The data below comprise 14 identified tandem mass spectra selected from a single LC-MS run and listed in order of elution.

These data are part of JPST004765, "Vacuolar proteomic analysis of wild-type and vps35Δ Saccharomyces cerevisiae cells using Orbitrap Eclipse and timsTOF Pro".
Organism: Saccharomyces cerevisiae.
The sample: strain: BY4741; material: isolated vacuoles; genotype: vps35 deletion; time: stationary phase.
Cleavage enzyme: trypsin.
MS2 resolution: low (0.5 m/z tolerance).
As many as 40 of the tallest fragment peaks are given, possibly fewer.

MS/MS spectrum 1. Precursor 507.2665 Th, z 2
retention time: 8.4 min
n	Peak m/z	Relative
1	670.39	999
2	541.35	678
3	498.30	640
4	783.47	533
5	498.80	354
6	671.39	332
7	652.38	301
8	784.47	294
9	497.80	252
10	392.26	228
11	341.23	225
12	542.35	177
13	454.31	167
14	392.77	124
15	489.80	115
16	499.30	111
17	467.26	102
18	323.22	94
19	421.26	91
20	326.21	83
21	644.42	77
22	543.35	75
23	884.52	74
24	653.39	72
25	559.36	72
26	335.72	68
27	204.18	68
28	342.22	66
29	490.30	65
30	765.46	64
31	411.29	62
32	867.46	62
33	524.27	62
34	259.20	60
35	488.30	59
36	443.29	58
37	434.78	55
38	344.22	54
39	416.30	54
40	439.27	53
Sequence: ETLESLHGK (99%)
What each peak is:
204.18: y2
341.23: y3
454.31: y4
541.35: y5
670.39: y6
335.72: y6 2+
783.47: y7
392.26: y7 2+
884.52: y8
344.22: b3
323.22: y3-H2O
524.27: y5-NH3
765.46: y7-H2O
326.21: b3-H2O
498.30: precursor-H2O 2+
542.35: y5 isotope
671.39: y6 isotope
784.47: y7 isotope

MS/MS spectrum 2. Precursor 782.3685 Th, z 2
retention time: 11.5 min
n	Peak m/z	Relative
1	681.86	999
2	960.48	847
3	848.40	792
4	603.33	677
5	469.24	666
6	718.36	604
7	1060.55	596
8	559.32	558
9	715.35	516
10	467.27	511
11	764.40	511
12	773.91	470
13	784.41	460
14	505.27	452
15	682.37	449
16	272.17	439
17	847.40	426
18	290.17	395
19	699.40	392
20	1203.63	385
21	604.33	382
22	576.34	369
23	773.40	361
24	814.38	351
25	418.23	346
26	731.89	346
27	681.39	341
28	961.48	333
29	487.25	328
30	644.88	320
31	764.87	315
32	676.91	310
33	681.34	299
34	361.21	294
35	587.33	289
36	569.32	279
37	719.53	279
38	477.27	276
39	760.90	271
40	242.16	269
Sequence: TTSAGSVLEDTSMHK (99%)
What each peak is:
603.33: y5
718.36: y6
847.40: y7
960.48: y8
1203.63: y11
681.39: y13 2+
731.89: y14 2+
290.17: b3
361.21: b4
418.23: b5
505.27: b6
272.17: b3-H2O
487.25: b6-H2O
587.33: b7-NH3
699.40: b8-H2O
477.27: a6
773.40: precursor-H2O 2+
719.53: y6 isotope

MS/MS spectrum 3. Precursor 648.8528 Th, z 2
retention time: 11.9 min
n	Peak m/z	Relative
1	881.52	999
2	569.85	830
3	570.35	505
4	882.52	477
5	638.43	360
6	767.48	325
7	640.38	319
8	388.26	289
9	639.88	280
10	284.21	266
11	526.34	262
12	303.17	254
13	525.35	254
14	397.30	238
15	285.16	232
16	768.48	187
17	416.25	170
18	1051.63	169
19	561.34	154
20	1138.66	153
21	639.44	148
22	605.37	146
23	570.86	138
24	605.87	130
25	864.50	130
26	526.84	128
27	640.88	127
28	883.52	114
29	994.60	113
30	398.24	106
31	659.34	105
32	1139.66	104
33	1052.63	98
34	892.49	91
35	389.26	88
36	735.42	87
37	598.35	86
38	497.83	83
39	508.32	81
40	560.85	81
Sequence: SASGINELQLHK (90%)
What each peak is:
284.21: y2
397.30: y3
525.35: y4
638.43: y5
767.48: y6
881.52: y7
994.60: y8
497.83: y8 2+
1051.63: y9
526.34: y9 2+
1138.66: y10
569.85: y10 2+
605.37: y11 2+
303.17: b4
416.25: b5
659.34: b7
508.32: y4-NH3
864.50: y7-NH3
388.26: a5
639.88: precursor-H2O 2+
639.44: y5 isotope
768.48: y6 isotope
882.52: y7 isotope
1052.63: y9 isotope
1139.66: y10 isotope

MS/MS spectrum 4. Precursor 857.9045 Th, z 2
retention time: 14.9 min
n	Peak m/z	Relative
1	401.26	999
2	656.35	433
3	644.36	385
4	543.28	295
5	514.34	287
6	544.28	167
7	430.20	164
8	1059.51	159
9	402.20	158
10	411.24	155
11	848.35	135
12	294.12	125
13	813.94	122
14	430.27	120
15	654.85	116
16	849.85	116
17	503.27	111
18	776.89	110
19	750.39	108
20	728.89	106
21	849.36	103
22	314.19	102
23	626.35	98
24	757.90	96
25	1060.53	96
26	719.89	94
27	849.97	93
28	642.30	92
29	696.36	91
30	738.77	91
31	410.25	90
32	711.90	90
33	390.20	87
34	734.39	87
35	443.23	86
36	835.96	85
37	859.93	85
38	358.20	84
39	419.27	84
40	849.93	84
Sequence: IDENAIGNNMEIPER (90%)
What each peak is:
401.26: y3
514.34: y4
1059.51: y9
358.20: b3
543.28: b5
656.35: b6
626.35: y5-NH3
696.36: b7-NH3
402.20: y3 isotope
1060.53: y9 isotope

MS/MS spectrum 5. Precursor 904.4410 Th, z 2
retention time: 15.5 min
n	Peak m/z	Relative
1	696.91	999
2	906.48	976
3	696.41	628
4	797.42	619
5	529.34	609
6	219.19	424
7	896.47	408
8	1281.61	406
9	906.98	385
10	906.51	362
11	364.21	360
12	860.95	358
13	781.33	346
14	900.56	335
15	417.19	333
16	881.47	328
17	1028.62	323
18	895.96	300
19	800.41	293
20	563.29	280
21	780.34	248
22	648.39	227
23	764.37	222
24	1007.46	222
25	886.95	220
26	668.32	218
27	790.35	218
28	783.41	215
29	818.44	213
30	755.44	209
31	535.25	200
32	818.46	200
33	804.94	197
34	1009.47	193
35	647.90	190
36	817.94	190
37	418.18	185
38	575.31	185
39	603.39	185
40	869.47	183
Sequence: (+42.01)-MENPHEQVQANILSR (99%)
What each peak is:
900.56: y8
1028.62: y9
647.90: y11 2+
696.41: y12 2+
417.19: b3
780.34: b6
1007.46: b8
783.41: y7-H2O

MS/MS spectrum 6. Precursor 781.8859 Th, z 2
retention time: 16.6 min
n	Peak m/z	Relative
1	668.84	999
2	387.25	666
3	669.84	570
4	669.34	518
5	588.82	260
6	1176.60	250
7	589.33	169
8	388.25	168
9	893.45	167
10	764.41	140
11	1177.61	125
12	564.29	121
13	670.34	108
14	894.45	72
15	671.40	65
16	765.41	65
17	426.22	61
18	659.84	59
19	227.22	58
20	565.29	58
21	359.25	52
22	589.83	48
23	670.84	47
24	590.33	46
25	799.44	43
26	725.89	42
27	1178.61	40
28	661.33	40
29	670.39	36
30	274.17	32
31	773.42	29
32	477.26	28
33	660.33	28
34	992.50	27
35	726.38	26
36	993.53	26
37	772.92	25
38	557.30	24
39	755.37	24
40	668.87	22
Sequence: IIC(+57.02)PSVESISNGMR (99%)
What each peak is:
477.26: y4
564.29: y5
764.41: y7
893.45: y8
992.50: y9
1176.60: y11
588.82: y11 2+
668.84: y12 2+
227.22: b2
387.25: b3
670.34: b6
799.44: b7
660.33: y6-NH3
659.84: y12-H2O 2+
359.25: a3
772.92: precursor-H2O 2+
388.25: b3 isotope
565.29: y5 isotope
765.41: y7 isotope
894.45: y8 isotope
1177.61: y11 isotope

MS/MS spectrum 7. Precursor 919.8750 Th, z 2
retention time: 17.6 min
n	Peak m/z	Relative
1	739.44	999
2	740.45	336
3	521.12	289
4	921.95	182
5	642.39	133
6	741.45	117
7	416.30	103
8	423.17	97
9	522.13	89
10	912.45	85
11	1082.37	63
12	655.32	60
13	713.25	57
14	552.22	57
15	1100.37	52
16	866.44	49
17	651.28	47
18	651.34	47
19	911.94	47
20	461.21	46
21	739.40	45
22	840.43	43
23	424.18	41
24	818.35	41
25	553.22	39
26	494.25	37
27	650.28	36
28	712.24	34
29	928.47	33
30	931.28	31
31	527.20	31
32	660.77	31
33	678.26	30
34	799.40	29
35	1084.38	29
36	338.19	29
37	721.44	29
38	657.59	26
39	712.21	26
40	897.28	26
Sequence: DFC(+57.02)EC(+57.02)DSWPPEQLR (90%)
What each peak is:
416.30: y3
642.39: y5
739.44: y6
423.17: b3
552.22: b4
712.24: b5
1100.37: b8
721.44: y6-H2O
1082.37: b8-H2O
799.40: a6
740.45: y6 isotope

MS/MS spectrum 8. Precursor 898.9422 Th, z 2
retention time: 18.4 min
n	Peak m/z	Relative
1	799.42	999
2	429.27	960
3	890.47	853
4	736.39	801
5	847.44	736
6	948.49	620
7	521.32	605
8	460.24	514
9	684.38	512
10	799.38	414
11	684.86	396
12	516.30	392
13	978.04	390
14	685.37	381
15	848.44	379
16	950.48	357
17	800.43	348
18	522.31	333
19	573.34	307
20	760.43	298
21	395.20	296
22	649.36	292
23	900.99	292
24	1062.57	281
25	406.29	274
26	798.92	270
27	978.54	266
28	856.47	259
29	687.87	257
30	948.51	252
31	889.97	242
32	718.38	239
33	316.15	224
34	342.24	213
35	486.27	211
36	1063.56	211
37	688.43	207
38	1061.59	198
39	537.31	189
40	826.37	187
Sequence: SLIDSGYLTYYDMKK (99%)
What each peak is:
406.29: y3
521.32: y4
684.38: y5
847.44: y6
948.49: y7
1061.59: y8
684.86: y11 2+
799.38: y13 2+
429.27: b4
516.30: b5
573.34: b6
736.39: b7
950.48: b9
718.38: b7-H2O
889.97: precursor-H2O 2+
848.44: y6 isotope

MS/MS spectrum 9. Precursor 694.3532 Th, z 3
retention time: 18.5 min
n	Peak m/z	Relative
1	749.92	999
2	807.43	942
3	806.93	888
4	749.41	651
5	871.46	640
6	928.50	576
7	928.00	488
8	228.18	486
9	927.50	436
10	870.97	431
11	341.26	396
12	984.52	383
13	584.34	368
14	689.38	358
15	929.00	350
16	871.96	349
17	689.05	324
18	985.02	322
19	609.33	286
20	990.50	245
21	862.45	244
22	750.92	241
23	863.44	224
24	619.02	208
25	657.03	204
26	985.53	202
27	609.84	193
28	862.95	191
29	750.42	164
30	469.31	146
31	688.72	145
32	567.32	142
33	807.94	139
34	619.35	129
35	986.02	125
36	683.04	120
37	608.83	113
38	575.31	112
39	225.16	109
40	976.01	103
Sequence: INLQDPAIVNHFDC(+57.02)PLSK (90%)
What each peak is:
749.41: y13 2+
806.93: y14 2+
870.97: y15 2+
927.50: y16 2+
619.02: y16 3+
984.52: y17 2+
228.18: b2
341.26: b3
469.31: b4
584.34: b5
567.32: b5-NH3
688.72: precursor-H2O 3+

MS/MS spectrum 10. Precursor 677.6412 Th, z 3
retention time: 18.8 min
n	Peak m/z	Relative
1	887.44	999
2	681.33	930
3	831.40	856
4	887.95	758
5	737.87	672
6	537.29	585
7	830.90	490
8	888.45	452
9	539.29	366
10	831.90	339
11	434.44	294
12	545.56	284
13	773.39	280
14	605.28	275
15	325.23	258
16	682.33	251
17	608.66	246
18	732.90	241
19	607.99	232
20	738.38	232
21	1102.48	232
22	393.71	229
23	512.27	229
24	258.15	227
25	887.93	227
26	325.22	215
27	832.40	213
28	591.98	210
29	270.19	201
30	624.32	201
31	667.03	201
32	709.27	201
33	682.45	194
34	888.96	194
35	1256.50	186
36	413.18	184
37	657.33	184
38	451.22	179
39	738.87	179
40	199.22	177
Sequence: EQIDALDEWQEHFENK (90%)
What each peak is:
537.29: y4
681.33: y10 2+
737.87: y11 2+
773.39: y12 2+
830.90: y13 2+
887.44: y14 2+
591.98: y14 3+
258.15: b2
657.33: y5-NH3
539.29: b5-H2O

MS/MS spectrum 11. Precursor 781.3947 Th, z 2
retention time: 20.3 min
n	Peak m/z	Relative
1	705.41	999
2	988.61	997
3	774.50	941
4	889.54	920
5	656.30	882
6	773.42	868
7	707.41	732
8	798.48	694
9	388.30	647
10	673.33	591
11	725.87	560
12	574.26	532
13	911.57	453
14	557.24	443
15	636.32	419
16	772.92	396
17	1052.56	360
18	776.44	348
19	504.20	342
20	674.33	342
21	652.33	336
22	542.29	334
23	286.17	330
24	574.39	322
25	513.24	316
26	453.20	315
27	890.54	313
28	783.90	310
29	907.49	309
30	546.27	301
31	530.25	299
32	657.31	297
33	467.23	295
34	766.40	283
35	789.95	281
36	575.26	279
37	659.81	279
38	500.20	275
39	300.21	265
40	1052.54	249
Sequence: SADNWVDSLSVIQK (90%)
What each peak is:
388.30: y3
574.39: y5
774.50: y7
889.54: y8
988.61: y9
574.26: b5
673.33: b6
557.24: b5-NH3
656.30: b6-NH3
546.27: a5
657.31: b6-NH3 isotope
674.33: b6 isotope
890.54: y8 isotope

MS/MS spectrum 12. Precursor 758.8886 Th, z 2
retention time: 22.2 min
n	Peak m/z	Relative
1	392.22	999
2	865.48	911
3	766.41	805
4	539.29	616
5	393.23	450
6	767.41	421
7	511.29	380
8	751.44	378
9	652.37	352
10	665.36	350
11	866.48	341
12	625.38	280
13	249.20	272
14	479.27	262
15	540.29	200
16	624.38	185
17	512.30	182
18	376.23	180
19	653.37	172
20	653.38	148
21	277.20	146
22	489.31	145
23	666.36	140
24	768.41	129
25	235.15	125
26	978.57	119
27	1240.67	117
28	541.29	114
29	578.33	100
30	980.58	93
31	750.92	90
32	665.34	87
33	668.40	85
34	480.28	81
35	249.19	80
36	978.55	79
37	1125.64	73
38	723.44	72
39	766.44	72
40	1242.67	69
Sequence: YIDFLVTSVSNMK (99%)
What each peak is:
479.27: y4
578.33: y5
665.36: y6
766.41: y7
865.48: y8
978.57: y9
1240.67: y11
277.20: b2
539.29: b4
652.37: b5
751.44: b6
668.40: y12-H2O 2+
249.20: a2
511.29: a4
624.38: a5
723.44: a6
392.22: y3 or b3
480.28: y4 isotope
540.29: b4 isotope
653.37: b5 isotope
666.36: y6 isotope
866.48: y8 isotope

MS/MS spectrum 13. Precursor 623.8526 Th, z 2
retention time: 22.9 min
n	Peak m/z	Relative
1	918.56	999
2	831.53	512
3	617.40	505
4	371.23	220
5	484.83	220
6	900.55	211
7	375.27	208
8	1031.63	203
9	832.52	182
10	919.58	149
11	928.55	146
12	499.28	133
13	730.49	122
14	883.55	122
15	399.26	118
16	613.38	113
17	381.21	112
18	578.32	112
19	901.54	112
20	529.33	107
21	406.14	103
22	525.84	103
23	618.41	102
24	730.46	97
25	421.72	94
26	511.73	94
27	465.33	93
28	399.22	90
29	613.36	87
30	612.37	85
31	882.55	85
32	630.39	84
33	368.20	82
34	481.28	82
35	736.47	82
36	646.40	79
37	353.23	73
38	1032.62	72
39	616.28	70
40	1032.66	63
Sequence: TNISTLLESLR (99%)
What each peak is:
375.27: y3
617.40: y5
730.49: y6
831.53: y7
918.56: y8
1031.63: y9
630.39: b6
900.55: y8-H2O
399.26: b4-NH3
499.28: b5-H2O
612.37: b6-H2O
613.38: b6-NH3
618.41: y5 isotope
832.52: y7 isotope
919.58: y8 isotope
1032.62: y9 isotope

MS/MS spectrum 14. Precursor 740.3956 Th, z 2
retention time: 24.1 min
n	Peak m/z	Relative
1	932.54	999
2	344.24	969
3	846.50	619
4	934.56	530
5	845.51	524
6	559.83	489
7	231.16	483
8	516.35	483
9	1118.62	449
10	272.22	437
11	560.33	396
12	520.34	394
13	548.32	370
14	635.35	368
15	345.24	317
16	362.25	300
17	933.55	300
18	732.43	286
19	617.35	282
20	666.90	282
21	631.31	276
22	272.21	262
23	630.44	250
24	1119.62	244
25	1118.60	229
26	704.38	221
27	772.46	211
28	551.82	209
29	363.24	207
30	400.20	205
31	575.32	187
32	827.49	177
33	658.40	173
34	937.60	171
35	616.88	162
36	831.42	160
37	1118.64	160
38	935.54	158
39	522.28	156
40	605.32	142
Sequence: FTIWSSEIDLIR (90%)
What each peak is:
516.35: y4
845.51: y7
932.54: y8
1118.62: y9
559.83: y9 2+
666.90: y11 2+
362.25: b3
548.32: b4
635.35: b5
827.49: y7-H2O
231.16: b2-H2O
344.24: b3-H2O
617.35: b5-H2O
704.38: b6-H2O
520.34: a4
933.55: y8 isotope